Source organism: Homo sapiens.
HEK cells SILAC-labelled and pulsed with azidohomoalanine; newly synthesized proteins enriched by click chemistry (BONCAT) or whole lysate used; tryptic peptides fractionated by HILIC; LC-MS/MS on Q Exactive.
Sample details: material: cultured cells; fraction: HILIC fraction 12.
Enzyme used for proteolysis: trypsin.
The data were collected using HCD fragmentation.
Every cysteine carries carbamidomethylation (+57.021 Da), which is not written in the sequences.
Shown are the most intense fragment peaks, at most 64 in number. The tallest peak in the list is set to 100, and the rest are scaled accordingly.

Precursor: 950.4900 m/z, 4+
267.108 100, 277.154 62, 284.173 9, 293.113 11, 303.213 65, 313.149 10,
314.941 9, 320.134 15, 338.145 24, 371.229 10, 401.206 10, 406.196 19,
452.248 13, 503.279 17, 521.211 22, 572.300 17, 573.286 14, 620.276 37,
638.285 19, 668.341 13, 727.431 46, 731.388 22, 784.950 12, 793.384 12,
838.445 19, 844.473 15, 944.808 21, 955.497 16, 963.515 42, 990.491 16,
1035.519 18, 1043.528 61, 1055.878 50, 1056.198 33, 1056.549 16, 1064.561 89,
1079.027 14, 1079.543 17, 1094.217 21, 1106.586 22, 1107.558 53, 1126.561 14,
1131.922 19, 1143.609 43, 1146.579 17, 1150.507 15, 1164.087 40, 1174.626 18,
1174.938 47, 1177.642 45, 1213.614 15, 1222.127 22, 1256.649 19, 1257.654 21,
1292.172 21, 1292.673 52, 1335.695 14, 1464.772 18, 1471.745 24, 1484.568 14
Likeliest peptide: LYELDGLREGPIDLGACNQDDWISAVRPVIEKR isolated at M+1
Posterior probability: 90%
Modifications: only the fixed ones; Chemical formula: C166H265N47O53S; Intensity explained: 29%; Source protein: Ubiquitin carboxyl-terminal hydrolase isozyme L5 (UCHL5, Q9Y5K5); Protein's organism: Homo sapiens
Ions assigned: y2 303.213, y6(2+) 371.229, y12(2+) 727.431, y13(2+) 784.950, y16(2+) 963.515, y17(2+) 1043.528, y18(2+) 1079.027, y19(2+) 1107.558, y20(2+) 1164.087, b2 277.154, b3 406.196, b10 1146.579, b13 1471.745